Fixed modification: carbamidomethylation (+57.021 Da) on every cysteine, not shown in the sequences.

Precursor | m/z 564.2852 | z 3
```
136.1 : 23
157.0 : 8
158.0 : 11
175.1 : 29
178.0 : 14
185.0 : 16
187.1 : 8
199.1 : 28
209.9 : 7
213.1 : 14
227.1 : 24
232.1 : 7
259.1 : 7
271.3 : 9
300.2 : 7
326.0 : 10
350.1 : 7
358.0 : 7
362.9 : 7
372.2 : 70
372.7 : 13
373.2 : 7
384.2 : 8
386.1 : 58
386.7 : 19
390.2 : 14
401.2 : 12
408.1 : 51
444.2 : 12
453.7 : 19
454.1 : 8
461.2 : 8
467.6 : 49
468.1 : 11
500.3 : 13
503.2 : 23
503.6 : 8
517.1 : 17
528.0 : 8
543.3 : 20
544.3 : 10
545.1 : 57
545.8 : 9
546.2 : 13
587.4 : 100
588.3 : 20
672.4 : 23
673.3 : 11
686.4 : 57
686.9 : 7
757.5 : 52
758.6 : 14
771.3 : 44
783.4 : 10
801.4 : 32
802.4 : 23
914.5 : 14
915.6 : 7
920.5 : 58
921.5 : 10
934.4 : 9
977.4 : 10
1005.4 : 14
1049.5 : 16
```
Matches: {"SSVVALDVDQPGANYR": "60%"}
Neutral mass: 1689.834 Da
Annotated peaks:
```
136.1 : 23 imm Y
157.0 : 8 ?
158.0 : 11 y1-NH3 or b2-NH3
175.1 : 29 y1 or b2
178.0 : 14 ?
185.0 : 16 ?
187.1 : 8 b4 2+
199.1 : 28 ?
209.9 : 7 ?
213.1 : 14 ?
227.1 : 24 ?
232.1 : 7 ?
259.1 : 7 ?
271.3 : 9 ?
300.2 : 7 ?
326.0 : 10 ?
350.1 : 7 ?
358.0 : 7 ?
362.9 : 7 ?
372.2 : 70 ?
372.7 : 13 ?
373.2 : 7 ?
384.2 : 8 ?
386.1 : 58 b8 2+
386.7 : 19 ?
390.2 : 14 ?
401.2 : 12 ?
408.1 : 51 ?
444.2 : 12 b5
453.7 : 19 ?
454.1 : 8 ?
461.2 : 8 y8 2+
467.6 : 49 ?
468.1 : 11 ?
500.3 : 13 ?
503.2 : 23 ?
503.6 : 8 ?
517.1 : 17 ?
528.0 : 8 ?
543.3 : 20 ?
544.3 : 10 ?
545.1 : 57 ?
545.8 : 9 ?
546.2 : 13 ?
587.4 : 100 ?
588.3 : 20 ?
672.4 : 23 b7
673.3 : 11 b7 iso1
686.4 : 57 ?
686.9 : 7 ?
757.5 : 52 ?
758.6 : 14 ?
771.3 : 44 b8
783.4 : 10 ?
801.4 : 32 ?
802.4 : 23 ?
914.5 : 14 ?
915.6 : 7 ?
920.5 : 58 y8
921.5 : 10 y8 iso1
934.4 : 9 ?
977.4 : 10 ?
1005.4 : 14 ?
1049.5 : 16 ?
```

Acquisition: Protease for the digest: trypsin. The fragmentation method was HCD. Fragments were measured at unit resolution, so match them within 0.5 m/z.